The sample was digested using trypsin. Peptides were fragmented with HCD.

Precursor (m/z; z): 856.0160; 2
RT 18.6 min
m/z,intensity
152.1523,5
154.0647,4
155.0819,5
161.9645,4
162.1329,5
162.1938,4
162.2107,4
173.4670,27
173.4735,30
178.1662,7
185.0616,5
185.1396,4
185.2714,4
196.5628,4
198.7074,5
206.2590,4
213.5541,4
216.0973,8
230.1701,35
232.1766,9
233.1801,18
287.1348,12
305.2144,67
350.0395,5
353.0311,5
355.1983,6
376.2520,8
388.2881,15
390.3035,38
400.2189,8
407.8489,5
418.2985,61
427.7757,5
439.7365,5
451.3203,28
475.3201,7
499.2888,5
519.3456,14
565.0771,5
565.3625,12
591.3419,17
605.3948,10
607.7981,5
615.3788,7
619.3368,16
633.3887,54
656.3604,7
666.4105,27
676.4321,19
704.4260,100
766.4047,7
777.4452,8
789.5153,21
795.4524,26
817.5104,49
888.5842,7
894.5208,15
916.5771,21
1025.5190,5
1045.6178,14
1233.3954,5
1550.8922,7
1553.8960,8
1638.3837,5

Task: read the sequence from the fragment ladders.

From precursor m/z 856.0160 and charge 2+, the neutral mass comes to 1710.017 Da.

y ladder from the C-terminus, baseline water + proton = 19.018:
y1 451.3203: +432.3025 = K(+304.21)
y2 565.3625: +114.0422 = N
y3 666.4105: +101.0480 = T
y4 795.4524: +129.0419 = E
y5 894.5208: +99.0684 = V
Last y ion to MH+: 816.50 = an unresolved gap

b series, N-terminal end first, starting from the mass of a proton (1.007):
b1 418.2985: +417.2912 = L/I with the terminal +304.21
b2 519.3456: +101.0471 = T
b3 633.3887: +114.0431 = N
b4 704.4260: +71.0373 = A
b5 817.5104: +113.0844 = L/I
b6 916.5771: +99.0667 = V
b7 1045.6178: +129.0407 = E
The whole peptide (MH+ - H2O) lies 647.40 above the last b ion, matching an unresolved gap

The peptide that matches is (+304.21)-LTNAIVETNK(+304.21), with a calculated mass of 1710.014 Da. These steps cannot tell L from I.

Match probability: 99%
Peak labels: 451.32 = y1+ +K(+304.21) | 565.36 = y2+ +N | 666.41 = y3+ +T | 795.45 = y4+ +E | 894.52 = y5+ +V | 418.30 = b1+ +(+304.21)-L | 519.35 = b2+ +T | 633.39 = b3+ +N | 704.43 = b4+ +A | 817.51 = b5+ +I | 916.58 = b6+ +V | 1045.62 = b7+ +E | 777.45 = y4-H2O+ | 615.38 = b3-H2O+ | 390.30 = a1+ | 605.39 = a3+ | 676.43 = a4+ | 789.52 = a5+ | 888.58 = a6+ | 216.10 = internal TN | 287.13 = internal TNA | 400.22 = internal TNAI | 305.21 = tag ion